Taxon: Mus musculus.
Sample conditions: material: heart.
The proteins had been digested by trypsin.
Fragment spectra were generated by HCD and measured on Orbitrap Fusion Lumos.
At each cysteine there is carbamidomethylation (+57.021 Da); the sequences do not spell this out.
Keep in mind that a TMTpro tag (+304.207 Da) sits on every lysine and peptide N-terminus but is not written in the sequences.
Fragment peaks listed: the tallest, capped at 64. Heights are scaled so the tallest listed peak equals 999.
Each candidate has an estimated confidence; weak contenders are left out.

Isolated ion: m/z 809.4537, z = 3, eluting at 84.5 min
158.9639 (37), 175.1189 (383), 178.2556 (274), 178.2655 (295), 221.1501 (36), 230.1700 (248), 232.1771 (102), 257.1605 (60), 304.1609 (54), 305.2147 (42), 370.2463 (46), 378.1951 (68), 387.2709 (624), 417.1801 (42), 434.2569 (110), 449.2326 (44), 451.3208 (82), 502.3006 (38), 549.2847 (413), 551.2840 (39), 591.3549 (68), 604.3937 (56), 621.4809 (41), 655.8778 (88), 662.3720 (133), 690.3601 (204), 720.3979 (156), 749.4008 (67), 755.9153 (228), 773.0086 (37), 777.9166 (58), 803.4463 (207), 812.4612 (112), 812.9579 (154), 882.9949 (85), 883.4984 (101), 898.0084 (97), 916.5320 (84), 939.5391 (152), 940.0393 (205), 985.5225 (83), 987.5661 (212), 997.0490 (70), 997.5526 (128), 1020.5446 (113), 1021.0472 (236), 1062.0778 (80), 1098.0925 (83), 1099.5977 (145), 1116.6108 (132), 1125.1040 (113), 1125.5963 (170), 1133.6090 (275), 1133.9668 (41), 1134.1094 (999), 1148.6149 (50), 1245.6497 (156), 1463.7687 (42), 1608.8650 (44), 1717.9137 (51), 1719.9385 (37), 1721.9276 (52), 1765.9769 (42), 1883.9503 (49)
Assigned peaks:
  175.1189 y1
  387.2709 y3
  502.3006 y4
  690.3601 y6
  803.4463 y7
  916.5320 y8
  987.5661 y9
  1116.6108 y10
  1245.6497 y11
  882.9949 y13²⁺
  939.5391 y14²⁺
  997.0490 y15²⁺
  434.2569 b1
  549.2847 b2
  662.3720 b3
  749.4008 b4
  591.3549 b5²⁺
  655.8778 b6²⁺
  720.3979 b7²⁺
  755.9153 b8²⁺
  812.4612 b9²⁺
  1020.5446 b13²⁺
  257.1605 y2-NH3
  370.2463 y3-NH3
  417.1801 int LGMD
  305.2147 intact tag
  812.9579 b9²⁺ 13C
  883.4984 y13²⁺ 13C
  940.0393 y14²⁺ 13C
  997.5526 y15²⁺ 13C
  1021.0472 b13²⁺ 13C
Leading candidate: EDISKEEALLGMDLVR (confidence 99%)
Mods: only the fixed ones
Formula: C93[13C]14H182N22[15N]4O34S
Calculated mass: 2425.3384 Da
Error: +0.4 ppm
Intensity explained: 55%
Bonds covered: 13 of 15
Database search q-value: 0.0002
Protein: Secernin-3 (Scrn3, Q3TMH2)
Species: Mus musculus
Neutral mass: 2425.339 Da